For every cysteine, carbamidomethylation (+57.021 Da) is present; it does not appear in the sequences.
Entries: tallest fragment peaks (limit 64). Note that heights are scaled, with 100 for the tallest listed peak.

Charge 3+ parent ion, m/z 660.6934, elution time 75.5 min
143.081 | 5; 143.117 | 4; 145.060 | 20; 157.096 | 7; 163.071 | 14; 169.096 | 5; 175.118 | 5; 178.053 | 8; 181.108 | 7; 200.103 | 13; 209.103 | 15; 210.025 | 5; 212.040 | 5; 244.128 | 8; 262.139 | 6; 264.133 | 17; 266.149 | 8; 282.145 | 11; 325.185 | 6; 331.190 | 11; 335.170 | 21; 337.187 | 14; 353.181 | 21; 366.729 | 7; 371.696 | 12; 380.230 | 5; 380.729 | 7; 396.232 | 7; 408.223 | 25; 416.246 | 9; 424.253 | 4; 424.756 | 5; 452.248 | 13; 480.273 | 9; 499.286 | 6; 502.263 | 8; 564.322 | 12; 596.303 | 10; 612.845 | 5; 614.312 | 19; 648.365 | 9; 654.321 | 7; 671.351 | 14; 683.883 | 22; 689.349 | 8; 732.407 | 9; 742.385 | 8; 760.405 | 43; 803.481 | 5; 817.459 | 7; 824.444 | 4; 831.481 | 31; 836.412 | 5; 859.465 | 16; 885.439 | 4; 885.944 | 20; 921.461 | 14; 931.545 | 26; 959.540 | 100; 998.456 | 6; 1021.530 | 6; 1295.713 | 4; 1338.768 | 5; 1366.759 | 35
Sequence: AAPRPAPVAQPPAAAPPSAVGS, probability 99%
Modifications: none
Chemical formula: C88H142N26O26
Share of listed intensity explained: 66%
Cleavages seen: 14 of 21
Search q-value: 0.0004
Observed mass: 1979.058 Da
Residues the ladder does not order: P3-R4, P5-A6, P11-A13, P17-S18, G21-S22
Annotation: b2 at 143.081 | y2-H2O at 145.060 | int(VG) at 157.096 | y2 at 163.071 | int(AP) at 169.096 | int(AQ) at 200.103 | y3-H2O at 244.128 | y3 at 262.139 | int(PPS-H2O) at 264.133 | int(PAP) at 266.149 | int(PPS) at 282.145 | b7(2+) at 331.190 | int(PPAA) at 337.187 | int(APPS) at 353.181 | b8(2+) at 380.729 | b4 at 396.232 | int(PPAAA) at 408.223 | b9(2+) at 416.246 | int(PPSAV) at 452.248 | b10(2+) at 480.273 | b6 at 564.322 | y7-H2O at 596.303 | b13(2+) at 612.845 | y7 at 614.312 | b14(2+) at 648.365 | b15(2+) at 683.883 | b16(2+) at 732.407 | a9 at 803.481 | b18(2+) at 824.444 | b9 at 831.481 | a10 at 931.545 | b10 at 959.540 | y12 at 1021.530 | b14 at 1295.713 | a15 at 1338.768 | b15 at 1366.759

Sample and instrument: Organisms in this study: Homo sapiens and Mus musculus. The digesting enzyme was trypsin. The instrument used was Q Exactive.